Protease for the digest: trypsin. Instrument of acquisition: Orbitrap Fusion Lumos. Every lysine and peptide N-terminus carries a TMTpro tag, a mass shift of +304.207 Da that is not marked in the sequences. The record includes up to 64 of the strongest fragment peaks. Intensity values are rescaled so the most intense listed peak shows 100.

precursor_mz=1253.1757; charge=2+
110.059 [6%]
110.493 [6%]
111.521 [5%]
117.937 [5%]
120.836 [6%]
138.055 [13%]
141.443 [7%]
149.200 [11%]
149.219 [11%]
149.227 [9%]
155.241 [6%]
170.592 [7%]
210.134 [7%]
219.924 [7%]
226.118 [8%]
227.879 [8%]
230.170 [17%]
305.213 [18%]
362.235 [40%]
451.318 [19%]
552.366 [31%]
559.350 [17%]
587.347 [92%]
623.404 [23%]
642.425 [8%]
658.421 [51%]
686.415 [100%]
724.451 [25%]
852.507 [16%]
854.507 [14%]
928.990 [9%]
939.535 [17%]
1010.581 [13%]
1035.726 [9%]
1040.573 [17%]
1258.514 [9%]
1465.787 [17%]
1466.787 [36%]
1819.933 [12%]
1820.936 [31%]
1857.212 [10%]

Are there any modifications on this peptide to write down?
No modification to report.

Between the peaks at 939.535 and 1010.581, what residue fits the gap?
The spacing of 71.046 matches alanine (A), whose residue mass is 71.037.

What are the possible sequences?
GPQVPAGEPTQEASGATATK [firm]

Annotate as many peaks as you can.
226.118: int PQ; 305.213: cleaved tag; 362.235: b1; 451.318: y1; 552.366: y2; 559.350: a3; 587.347: b3; 623.404: y3; 658.421: a4; 686.415: b4; 724.451: y4; 852.507: y6; 854.507: b6; 939.535: y7; 1010.581: y8; 1040.573: b8; 1465.787: y12; 1819.933: y16

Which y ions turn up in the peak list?
y1, y2, y3, y4, y6, y7, y8, y12 and y16.